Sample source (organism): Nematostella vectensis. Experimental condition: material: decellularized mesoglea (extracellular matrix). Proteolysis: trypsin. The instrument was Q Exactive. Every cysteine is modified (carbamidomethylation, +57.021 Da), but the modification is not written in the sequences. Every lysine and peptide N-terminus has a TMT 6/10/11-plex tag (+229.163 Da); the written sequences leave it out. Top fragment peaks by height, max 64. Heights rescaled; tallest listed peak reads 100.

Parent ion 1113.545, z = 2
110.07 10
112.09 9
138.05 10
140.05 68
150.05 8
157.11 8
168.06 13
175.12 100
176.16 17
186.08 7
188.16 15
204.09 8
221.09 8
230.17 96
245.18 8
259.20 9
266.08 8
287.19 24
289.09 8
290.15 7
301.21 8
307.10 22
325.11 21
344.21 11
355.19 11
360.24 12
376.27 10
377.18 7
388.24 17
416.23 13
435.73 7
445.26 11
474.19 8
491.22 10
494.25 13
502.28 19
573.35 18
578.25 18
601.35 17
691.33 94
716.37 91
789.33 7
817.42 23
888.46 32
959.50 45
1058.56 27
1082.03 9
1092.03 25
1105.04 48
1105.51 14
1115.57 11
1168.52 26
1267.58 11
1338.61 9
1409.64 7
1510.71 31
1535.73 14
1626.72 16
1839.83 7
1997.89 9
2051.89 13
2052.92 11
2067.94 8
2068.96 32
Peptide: GTGGVDTAAVGGTFDISNSDR
Est. probability: 99%
Close rivals: none found
PTMs: only the fixed ones | Intensity explained: 59% | Backbone bonds with an ion: 16 of 20 | Precursor neutral mass: 2225.075 Da
Peak annotations: 112.09 R-NH3 immonium, 157.11 y1-H2O, 175.12 y1, 230.17 cleaved tag, 259.20 a1, 287.19 b1, 290.15 y2, 360.24 a2, 377.18 y3, 388.24 b2, 445.26 b3, 474.19 y4-NH3, 491.22 y4, 502.28 b4, 573.35 a5, 578.25 y5, 601.35 b5, 691.33 y6, 716.37 b6, 789.33 y7-NH3, 817.42 b7, 888.46 b8, 959.50 b9, 1058.56 b10, 1168.52 y11, 1267.58 y12, 1510.71 y15